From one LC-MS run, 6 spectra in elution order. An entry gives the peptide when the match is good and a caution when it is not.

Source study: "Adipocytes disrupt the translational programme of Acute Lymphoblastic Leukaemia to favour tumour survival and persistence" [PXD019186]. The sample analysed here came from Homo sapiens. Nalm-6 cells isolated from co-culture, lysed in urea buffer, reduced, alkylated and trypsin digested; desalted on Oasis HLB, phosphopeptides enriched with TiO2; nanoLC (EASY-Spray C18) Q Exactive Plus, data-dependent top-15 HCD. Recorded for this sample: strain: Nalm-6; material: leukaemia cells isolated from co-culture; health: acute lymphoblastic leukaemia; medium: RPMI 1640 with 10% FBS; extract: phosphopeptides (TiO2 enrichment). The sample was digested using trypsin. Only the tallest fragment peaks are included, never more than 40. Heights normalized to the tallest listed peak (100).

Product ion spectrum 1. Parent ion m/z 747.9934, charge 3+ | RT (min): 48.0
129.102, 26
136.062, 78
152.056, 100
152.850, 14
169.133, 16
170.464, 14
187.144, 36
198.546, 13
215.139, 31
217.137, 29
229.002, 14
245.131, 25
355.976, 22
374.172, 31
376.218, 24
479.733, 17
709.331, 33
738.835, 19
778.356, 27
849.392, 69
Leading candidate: LMELHGEGSS[+79.9663]SGKATGDETGAK
Chance of being right: 20%
Alternative assignments: LMELHGEGSSS[+79.9663]GKATGDETGAK - 20%; LMELHGEGS[+79.9663]SSGKATGDETGAK - 20%; none of these - 40%
Too few site-determining ions to place the modification firmly.
Fragment ions under the best match:
129.102, 26 (y1-H2O)
136.062, 78 (?)
152.056, 100 (?)
152.850, 14 (?)
169.133, 16 (?)
170.464, 14 (?)
187.144, 36 (?)
198.546, 13 (?)
215.139, 31 (?)
217.137, 29 (a2)
229.002, 14 (?)
245.131, 25 (b2)
355.976, 22 (?)
374.172, 31 (b3)
376.218, 24 (y4)
479.733, 17 (?)
709.331, 33 (?)
738.835, 19 (?)
778.356, 27 (y8)
849.392, 69 (y9)

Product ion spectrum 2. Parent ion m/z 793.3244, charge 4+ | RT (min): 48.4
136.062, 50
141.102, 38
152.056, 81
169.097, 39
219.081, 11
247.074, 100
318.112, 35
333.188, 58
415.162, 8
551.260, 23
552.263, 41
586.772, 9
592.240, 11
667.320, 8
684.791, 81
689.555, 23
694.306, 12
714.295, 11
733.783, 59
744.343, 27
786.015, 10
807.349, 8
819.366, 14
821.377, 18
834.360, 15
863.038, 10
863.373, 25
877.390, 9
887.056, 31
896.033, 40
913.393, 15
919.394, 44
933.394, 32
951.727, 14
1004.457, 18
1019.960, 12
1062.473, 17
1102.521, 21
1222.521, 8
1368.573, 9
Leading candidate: MDAPASGSAC[+57.0215]SGLNKQEPGGSHGS[+79.9663]ETEDTGR
Chance of being right: 75%
Alternative assignments: MDAPASGSAC[+57.0215]SGLNKQEPGGSHGSET[+79.9663]EDTGR - 10%; MDAPASGSAC[+57.0215]SGLNKQEPGGS[+79.9663]HGSETEDTGR - 5%
Too few site-determining ions to place the modification firmly.
Protein match: G patch domain-containing protein 8 (GPATCH8, Q9UKJ3)
Species: Homo sapiens
Fragment ions under the best match:
136.062, 50 (?)
141.102, 38 (internal-AP-CO)
152.056, 81 (?)
169.097, 39 (internal-AP)
219.081, 11 (a2)
247.074, 100 (b2)
318.112, 35 (b3)
333.188, 58 (y3)
415.162, 8 (b4)
551.260, 23 (?)
552.263, 41 (?)
586.772, 9 (?)
592.240, 11 (?)
667.320, 8 (?)
684.791, 81 (y14-H3PO4(2+))
689.555, 23 (?)
694.306, 12 (?)
714.295, 11 (?)
733.783, 59 (y14(2+))
744.343, 27 (?)
786.015, 10 (?)
807.349, 8 (y7)
819.366, 14 (?)
821.377, 18 (?)
834.360, 15 (?)
863.038, 10 (?)
863.373, 25 (?)
877.390, 9 (y17-H3PO4(2+))
887.056, 31 (?)
896.033, 40 (?)
913.393, 15 (?)
919.394, 44 (?)
933.394, 32 (y9-H3PO4)
951.727, 14 (y28(3+))
1004.457, 18 (?)
1019.960, 12 (?)
1062.473, 17 (?)
1102.521, 21 (?)
1222.521, 8 (?)
1368.573, 9 (y14-H3PO4)

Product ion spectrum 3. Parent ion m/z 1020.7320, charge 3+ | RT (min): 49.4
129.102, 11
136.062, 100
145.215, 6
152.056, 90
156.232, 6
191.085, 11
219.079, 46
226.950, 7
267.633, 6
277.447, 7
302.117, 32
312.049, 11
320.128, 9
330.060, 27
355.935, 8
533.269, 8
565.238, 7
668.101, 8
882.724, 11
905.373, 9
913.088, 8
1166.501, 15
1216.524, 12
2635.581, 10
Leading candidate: M[+15.9949]ATLTSGGEKPNKDLES[+79.9663]C[+57.0215]S[+79.9663]DDDNQGSK
Chance of being right: 15%
Alternative assignments: M[+15.9949]ATLTS[+79.9663]GGEKPNKDLES[+79.9663]C[+57.0215]SDDDNQGSK - 10%; M[+15.9949]ATLTS[+79.9663]GGEKPNKDLESC[+57.0215]S[+79.9663]DDDNQGSK - 10%; M[+15.9949]ATLT[+79.9663]SGGEKPNKDLES[+79.9663]C[+57.0215]SDDDNQGSK - 5%; none of these - 60%
Too few site-determining ions to place the modification firmly.
Fragment ions under the best match:
129.102, 11 (y1-H2O)
136.062, 100 (?)
145.215, 6 (?)
152.056, 90 (?)
156.232, 6 (?)
191.085, 11 (a2)
219.079, 46 (b2)
226.950, 7 (?)
267.633, 6 (?)
277.447, 7 (?)
302.117, 32 (b3-H2O)
312.049, 11 (?)
320.128, 9 (b3)
330.060, 27 (?)
355.935, 8 (?)
533.269, 8 (y5)
565.238, 7 (?)
668.101, 8 (?)
882.724, 11 (?)
905.373, 9 (?)
913.088, 8 (?)
1166.501, 15 (?)
1216.524, 12 (?)
2635.581, 10 (?)

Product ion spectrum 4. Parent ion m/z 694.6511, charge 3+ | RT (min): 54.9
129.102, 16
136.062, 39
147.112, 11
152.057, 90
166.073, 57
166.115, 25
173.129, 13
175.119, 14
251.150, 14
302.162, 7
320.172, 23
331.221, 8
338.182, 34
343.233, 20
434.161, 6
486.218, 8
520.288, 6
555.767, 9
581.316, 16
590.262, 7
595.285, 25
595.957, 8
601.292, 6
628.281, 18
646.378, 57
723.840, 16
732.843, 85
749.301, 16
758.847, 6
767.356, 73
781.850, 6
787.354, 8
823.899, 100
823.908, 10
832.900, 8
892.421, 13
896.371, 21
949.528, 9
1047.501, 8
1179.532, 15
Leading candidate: SLHLS[+79.9663]PQEQSASYQDRR
Chance of being right: 90%
Mods: phosphorylation on S5
Theoretical neutral mass: 2080.9327 Da
Intensity explained: 46%
Protein match: Kinetochore-associated protein DSN1 homolog (DSN1, Q9H410)
Species: Homo sapiens
Fragment ions:
129.102, 16 (?)
136.062, 39 (?)
147.112, 11 (?)
152.057, 90 (?)
166.073, 57 (?)
166.115, 25 (y2(2+))
173.129, 13 (a2)
175.119, 14 (y1)
251.150, 14 (internal-LH)
302.162, 7 (?)
320.172, 23 (b3-H2O)
331.221, 8 (y2)
338.182, 34 (b3)
343.233, 20 (?)
434.161, 6 (?)
486.218, 8 (?)
520.288, 6 (b5-H3PO4)
555.767, 9 (y9(2+))
581.316, 16 (?)
590.262, 7 (?)
595.285, 25 (?)
595.957, 8 (?)
601.292, 6 (?)
628.281, 18 (?)
646.378, 57 (?)
723.840, 16 (y12-H2O(2+))
732.843, 85 (y12(2+))
749.301, 16 (?)
758.847, 6 (?)
767.356, 73 (y13-H3PO4(2+))
781.850, 6 (?)
787.354, 8 (?)
823.899, 100 (y14-H3PO4(2+))
823.908, 10 (?)
832.900, 8 (?)
892.421, 13 (y15-H3PO4(2+))
896.371, 21 (?)
949.528, 9 (?)
1047.501, 8 (?)
1179.532, 15 (?)

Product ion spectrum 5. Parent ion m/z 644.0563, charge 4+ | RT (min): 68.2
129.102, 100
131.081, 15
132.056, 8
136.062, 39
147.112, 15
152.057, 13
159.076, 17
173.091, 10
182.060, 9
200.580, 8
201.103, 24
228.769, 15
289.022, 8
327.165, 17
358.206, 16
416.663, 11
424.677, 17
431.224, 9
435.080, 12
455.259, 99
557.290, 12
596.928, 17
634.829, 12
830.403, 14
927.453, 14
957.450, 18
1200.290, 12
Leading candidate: GKEELAEAEIIKDSPDS[+79.9663]PEPPNK
Chance of being right: 65%
Alternative assignments: GKEELAEAEIIKDS[+79.9663]PDSPEPPNK - 20%
Too few site-determining ions to place the modification firmly.
Protein match: Integrator complex subunit 13 (INTS13, Q9NVM9)
Species: Homo sapiens
Fragment ions under the best match:
129.102, 100 (y1-H2O)
131.081, 15 (y2(2+))
132.056, 8 (?)
136.062, 39 (?)
147.112, 15 (y1)
152.057, 13 (?)
159.076, 17 (?)
173.091, 10 (?)
182.060, 9 (?)
200.580, 8 (?)
201.103, 24 (?)
228.769, 15 (?)
289.022, 8 (?)
327.165, 17 (?)
358.206, 16 (y3)
416.663, 11 (?)
424.677, 17 (y7(2+))
431.224, 9 (?)
435.080, 12 (?)
455.259, 99 (y4)
557.290, 12 (b5)
596.928, 17 (?)
634.829, 12 (?)
830.403, 14 (?)
927.453, 14 (?)
957.450, 18 (b9)
1200.290, 12 (?)

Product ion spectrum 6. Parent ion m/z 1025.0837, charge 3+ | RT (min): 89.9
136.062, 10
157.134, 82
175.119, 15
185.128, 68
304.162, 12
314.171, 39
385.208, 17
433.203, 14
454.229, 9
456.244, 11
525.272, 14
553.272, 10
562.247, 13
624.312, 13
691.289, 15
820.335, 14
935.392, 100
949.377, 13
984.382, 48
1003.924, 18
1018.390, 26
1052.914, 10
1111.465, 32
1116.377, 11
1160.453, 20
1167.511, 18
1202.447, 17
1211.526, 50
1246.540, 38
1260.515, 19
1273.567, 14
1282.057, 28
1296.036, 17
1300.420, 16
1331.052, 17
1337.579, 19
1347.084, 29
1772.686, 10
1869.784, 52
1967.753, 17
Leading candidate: ALEAASLSQHPPSLC[+57.0215]IS[+79.9663]DS[+79.9663]EEEEEER
Chance of being right: 95%
Mods: carbamidomethylation on C15, phosphorylation on S17 and phosphorylation on S19
Theoretical neutral mass: 3072.2308 Da
Intensity explained: 51%
Protein match: Ribosomal RNA-processing protein 8 (RRP8, O43159)
Species: Homo sapiens
Fragment ions:
136.062, 10 (?)
157.134, 82 (a2)
175.119, 15 (y1)
185.128, 68 (b2)
304.162, 12 (y2)
314.171, 39 (b3)
385.208, 17 (b4)
433.203, 14 (y3)
454.229, 9 (?)
456.244, 11 (b5)
525.272, 14 (b6-H2O)
553.272, 10 (?)
562.247, 13 (y4)
624.312, 13 (?)
691.289, 15 (y5)
820.335, 14 (y6)
935.392, 100 (?)
949.377, 13 (y7)
984.382, 48 (y16-H3PO4(2+))
1003.924, 18 (?)
1018.390, 26 (y8-H3PO4)
1052.914, 10 (y17-H3PO4(2+))
1111.465, 32 (?)
1116.377, 11 (y8)
1160.453, 20 (y19-H3PO4(2+))
1167.511, 18 (?)
1202.447, 17 (?)
1211.526, 50 (?)
1246.540, 38 (?)
1260.515, 19 (y21-H3PO4(2+))
1273.567, 14 (?)
1282.057, 28 (?)
1296.036, 17 (y22-H3PO4(2+))
1300.420, 16 (y10-H3PO4)
1331.052, 17 (?)
1337.579, 19 (?)
1347.084, 29 (?)
1772.686, 10 (?)
1869.784, 52 (?)
1967.753, 17 (y16-H3PO4)